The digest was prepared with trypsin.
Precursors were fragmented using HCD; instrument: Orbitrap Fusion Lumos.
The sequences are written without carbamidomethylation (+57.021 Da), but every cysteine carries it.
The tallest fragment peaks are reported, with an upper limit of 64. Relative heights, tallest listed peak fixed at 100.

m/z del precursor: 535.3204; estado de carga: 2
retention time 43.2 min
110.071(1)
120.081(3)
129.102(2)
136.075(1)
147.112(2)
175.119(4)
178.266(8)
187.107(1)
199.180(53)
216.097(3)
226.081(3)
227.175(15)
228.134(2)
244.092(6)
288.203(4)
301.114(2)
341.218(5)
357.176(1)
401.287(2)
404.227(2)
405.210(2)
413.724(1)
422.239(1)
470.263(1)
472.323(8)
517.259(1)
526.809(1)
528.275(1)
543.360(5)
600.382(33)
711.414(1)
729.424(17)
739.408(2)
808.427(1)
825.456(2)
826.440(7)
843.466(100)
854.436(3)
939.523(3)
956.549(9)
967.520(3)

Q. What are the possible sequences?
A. IINEGAAILR
Confidence in the match: very strong

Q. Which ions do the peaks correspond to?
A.
843.466  y8
199.180  a2
600.382  y6
729.424  y7
227.175  b2
956.549  y9
472.323  y4
826.440  y8-NH3
244.092  int(NE)
341.218  b3
543.360  y5
175.119  y1
288.203  y2
939.523  y9-NH3
226.081  int(NE-H2O)
216.097  int(NE-CO)
401.287  y3
825.456  y8-H2O
301.114  int(NEG)
228.134  int(IN)
711.414  y7-H2O
357.176  int(INE)
526.809  precursor-NH3^2+
470.263  b4
413.724  y8-NH3^2+
422.239  y8^2+

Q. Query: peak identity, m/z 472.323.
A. You are looking at y4 at m/z 472.323, which corresponds to the last 4 residues (AILR), charge 1+.

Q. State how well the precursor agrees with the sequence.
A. The m/z calculates to 535.3218, so the error is -2.7 ppm.

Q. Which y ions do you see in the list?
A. y1, y2, y3, y4, y5, y6, y7, y8 and y9.